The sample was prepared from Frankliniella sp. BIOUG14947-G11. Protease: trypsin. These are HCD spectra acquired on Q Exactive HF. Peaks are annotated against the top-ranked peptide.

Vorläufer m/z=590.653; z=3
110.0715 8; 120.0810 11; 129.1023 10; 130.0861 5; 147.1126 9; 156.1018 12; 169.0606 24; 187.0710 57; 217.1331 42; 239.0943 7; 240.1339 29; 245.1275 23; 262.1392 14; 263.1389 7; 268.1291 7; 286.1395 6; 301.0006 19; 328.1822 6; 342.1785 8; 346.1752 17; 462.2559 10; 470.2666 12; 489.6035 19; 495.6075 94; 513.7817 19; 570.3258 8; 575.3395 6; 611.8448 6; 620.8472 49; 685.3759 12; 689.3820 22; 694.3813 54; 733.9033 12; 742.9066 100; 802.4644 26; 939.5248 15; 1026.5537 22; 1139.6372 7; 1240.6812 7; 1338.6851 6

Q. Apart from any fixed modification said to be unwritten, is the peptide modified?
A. Yes, the peptide has lactylation on K13.

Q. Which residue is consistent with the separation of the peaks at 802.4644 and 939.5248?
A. Peak-to-peak difference 137.0604; matches histidine (H), residue mass 137.0589.

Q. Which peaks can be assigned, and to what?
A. {"y1": 147.1126, "y2": 262.1392, "y3": 462.2559, "y4": 575.3395, "y5": 689.3820, "y6": 802.4644, "y7": 939.5248, "y7++": 470.2666, "y8": 1026.5537, "y8++": 513.7817, "y9": 1139.6372, "y9++": 570.3258, "y10": 1240.6812, "y10++": 620.8472, "y11++": 694.3813, "y12++": 742.9066, "y12+++": 495.6075, "b2": 187.0710, "b3": 286.1395, "y1-H2O": 129.1023, "y1-NH3": 130.0861, "y10-H2O++": 611.8448, "y11-H2O++": 685.3759, "y12-H2O++": 733.9033, "b2-H2O": 169.0606, "b3-H2O": 268.1291, "int(PF-CO)": 217.1331, "int(PF)": 245.1275, "int(PFT)": 346.1752, "H immonium": 110.0715, "F immonium": 120.0810}

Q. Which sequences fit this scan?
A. EGVPFTLSHLNLK[Lactyl]DK
P(correct): 0.90
Runners-up: none in contention